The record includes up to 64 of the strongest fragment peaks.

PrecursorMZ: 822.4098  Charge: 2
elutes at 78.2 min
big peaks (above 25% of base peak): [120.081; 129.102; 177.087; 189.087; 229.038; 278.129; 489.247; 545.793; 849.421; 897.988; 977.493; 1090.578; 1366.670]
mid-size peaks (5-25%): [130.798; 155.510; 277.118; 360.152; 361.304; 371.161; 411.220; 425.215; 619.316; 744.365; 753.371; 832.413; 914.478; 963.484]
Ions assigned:
m/z 120.081: F immonium
m/z 977.493: b9
m/z 1090.578: b10
m/z 189.087: internal TS
m/z 849.421: b8
m/z 177.087: y2
m/z 1366.670: b12
m/z 545.793: b10++
m/z 489.247: b9++
m/z 278.129: y3
m/z 425.215: b8++
m/z 277.118: internal FE
m/z 832.413: b8-NH3
m/z 619.316: b11++
Top hit: KFAGQM[Oxidation]GIQLFETSA, probable
Modifications: oxidation on M6
Molecular formula: C73H114N18O23S
Theoretical neutral mass: 1642.8025 Da
Error: +1.6 ppm
Share of listed intensity explained: 60%
Backbone bonds with an ion: 6 of 14
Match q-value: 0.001
From protein: Ras-related protein Rab-35 (RAB35, Q15286)
Location: 137-151
Species: Homo sapiens

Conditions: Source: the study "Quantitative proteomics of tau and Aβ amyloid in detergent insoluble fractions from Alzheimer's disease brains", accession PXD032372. Species of origin: Homo sapiens. The sample: material: frontal cortex; clinical group: Alzheimer's disease. The sample was digested using Lys-N. Acquired on Orbitrap Eclipse with HCD.